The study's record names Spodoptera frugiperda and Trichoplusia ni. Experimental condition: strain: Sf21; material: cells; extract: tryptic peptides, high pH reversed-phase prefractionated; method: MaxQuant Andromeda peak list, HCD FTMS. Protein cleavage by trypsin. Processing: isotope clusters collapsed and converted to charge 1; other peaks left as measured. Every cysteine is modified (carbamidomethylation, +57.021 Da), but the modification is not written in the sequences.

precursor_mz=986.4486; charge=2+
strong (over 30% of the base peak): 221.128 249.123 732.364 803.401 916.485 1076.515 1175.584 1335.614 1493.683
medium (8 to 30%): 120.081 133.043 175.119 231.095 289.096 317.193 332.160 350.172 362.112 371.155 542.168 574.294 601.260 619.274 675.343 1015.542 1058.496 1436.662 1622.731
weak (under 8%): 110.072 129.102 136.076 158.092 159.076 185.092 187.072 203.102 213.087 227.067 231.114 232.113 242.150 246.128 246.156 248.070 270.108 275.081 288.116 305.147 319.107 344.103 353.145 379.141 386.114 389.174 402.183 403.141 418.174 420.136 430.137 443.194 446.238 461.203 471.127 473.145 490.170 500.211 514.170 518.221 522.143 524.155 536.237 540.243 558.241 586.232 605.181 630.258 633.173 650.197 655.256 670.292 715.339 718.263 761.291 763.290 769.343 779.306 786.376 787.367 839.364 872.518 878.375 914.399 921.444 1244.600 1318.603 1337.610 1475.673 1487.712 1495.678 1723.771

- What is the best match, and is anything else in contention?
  {"TFTEGTCVCIAGTGAEAAR": "very strong, 99%"}

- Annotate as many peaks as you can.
  imm F 120.08
imm C(cam) 133.04
y1-NH3 158.09
int. GT 159.08
y1 175.12
int. EG 187.07
a2 221.13
b2-H2O 231.11
int. IAG 242.15
y2 246.16
b2 249.12
y3 317.19
int. GTC 319.11
b3-H2O 332.16
b3 350.17
int. CIAG 402.18
int. GTCV 418.17
int. CVC 420.14
y4 446.24
b4-H2O 461.20
b5-H2O 518.22
b5 536.24
y6 574.29
b6-H2O 619.27
y7 675.34
y8-NH3 715.34
y8 732.36
b7-H2O 779.31
y9-NH3 786.38
y9 803.40
b8-H2O 878.38
y10 916.49
y11-H2O 1058.50
y11 1076.52
y12 1175.58
y13 1335.61
y14 1436.66
y15-H2O 1475.67
y15 1493.68
y16 1622.73
y17 1723.77

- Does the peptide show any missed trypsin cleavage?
  It has none.

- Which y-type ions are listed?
  y1, y2, y3, y4, y6, y7, y8, y9, y10, y11, y12, y13, y14, y15, y16 and y17.

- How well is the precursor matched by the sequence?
  The m/z should be 986.4486 in theory, so the error is 0.0 ppm.